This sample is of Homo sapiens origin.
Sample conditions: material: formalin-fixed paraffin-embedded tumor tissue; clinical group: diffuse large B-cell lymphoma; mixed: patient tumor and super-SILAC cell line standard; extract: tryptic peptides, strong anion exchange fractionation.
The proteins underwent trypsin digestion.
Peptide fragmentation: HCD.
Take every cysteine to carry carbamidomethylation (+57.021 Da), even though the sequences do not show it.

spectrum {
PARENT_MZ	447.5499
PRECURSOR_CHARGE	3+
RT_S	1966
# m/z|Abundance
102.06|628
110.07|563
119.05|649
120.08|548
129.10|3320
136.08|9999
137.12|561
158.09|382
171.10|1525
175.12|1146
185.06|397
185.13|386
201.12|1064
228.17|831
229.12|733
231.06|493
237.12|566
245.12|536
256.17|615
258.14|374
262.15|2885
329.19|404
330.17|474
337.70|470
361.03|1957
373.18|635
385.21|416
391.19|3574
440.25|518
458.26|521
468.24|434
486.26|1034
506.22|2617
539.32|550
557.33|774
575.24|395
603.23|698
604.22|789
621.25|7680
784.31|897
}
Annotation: 175.12 [y1] | 262.15 [y2] | 391.19 [y3] | 506.22 [y4] | 621.25 [y5] | 784.31 [y6] | 228.17 [b2] | 557.33 [b5] | 158.09 [y1-NH3] | 245.12 [y2-NH3] | 373.18 [y3-H2O] | 603.23 [y5-H2O] | 604.22 [y5-NH3] | 539.32 [b5-H2O] | 201.12 [internal-VE-CO] | 229.12 [internal-VE] | 231.06 [internal-N[Deamidated]D] | 330.17 [internal-VET] | 458.26 [internal-KVET] | 102.06 [imm. E] | 136.08 [imm. Y]
Sequence: VKVETYN[Deamidated]DESR (0.98)
Mods: deamidation on N7
Theoretical neutral mass: 1339.6256 Da
Backbone bonds with an ion: 7 of 10
Protein: Replication protein A 70 kDa DNA-binding subunit (RPA1, P27694)
Position in protein: 576-586
Taxon: Homo sapiens